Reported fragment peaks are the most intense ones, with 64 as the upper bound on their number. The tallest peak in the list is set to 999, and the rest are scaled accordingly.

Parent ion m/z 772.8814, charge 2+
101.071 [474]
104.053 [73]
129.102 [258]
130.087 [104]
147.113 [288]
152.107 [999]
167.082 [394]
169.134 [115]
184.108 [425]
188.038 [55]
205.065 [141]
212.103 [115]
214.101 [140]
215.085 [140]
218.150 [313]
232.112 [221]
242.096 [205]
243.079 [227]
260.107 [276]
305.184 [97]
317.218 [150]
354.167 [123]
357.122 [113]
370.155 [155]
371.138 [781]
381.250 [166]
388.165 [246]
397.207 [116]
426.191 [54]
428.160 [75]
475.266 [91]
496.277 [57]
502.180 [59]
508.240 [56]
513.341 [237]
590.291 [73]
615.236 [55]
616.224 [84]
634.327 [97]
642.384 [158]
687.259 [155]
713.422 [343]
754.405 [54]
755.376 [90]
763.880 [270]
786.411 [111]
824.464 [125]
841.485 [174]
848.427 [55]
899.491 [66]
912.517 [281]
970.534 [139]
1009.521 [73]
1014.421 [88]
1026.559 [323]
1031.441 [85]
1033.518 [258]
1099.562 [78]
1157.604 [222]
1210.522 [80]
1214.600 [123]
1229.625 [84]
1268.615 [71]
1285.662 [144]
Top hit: QMQMNAQAEK(cr)VAK (confidence 99%)
PTMs: crotonylation on K10
Calculated mass: 1543.7487 Da
Matched intensity: 58%
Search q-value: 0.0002
Measured neutral mass: 1543.748 Da
Order not fixed by the main ion series: Q1-M2
Fragment annotation: [(101.071, "a1"), (104.053, "imm(M)"), (129.102, "y1-H2O"), (130.087, "y1-NH3"), (147.113, "y1"), (218.150, "y2"), (232.112, "a2"), (242.096, "b2-H2O"), (243.079, "b2-NH3"), (260.107, "b2"), (317.218, "y3"), (370.155, "b3-H2O"), (371.138, "b3-NH3"), (388.165, "b3"), (397.207, "int. AEK(cr)"), (496.277, "int. AEK(cr)V"), (502.180, "b4-NH3"), (513.341, "y4"), (615.236, "b5-H2O"), (616.224, "b5-NH3"), (634.327, "y11-H2O 2+"), (642.384, "y5"), (687.259, "b6-NH3"), (713.422, "y6"), (763.880, "precursor-H2O 2+"), (841.485, "y7"), (912.517, "y8"), (1014.421, "b9-H2O"), (1026.559, "y9"), (1157.604, "y10"), (1285.662, "y11")]

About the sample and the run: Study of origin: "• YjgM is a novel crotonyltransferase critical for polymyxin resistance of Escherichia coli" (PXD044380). Species of origin: Escherichia coli. Sample conditions: material: whole-cell protein; genotype: wild type; extract: crotonyl-lysine peptide enrichment. Digestion: trypsin. Fragmentation was carried out by HCD, with Q Exactive as the instrument.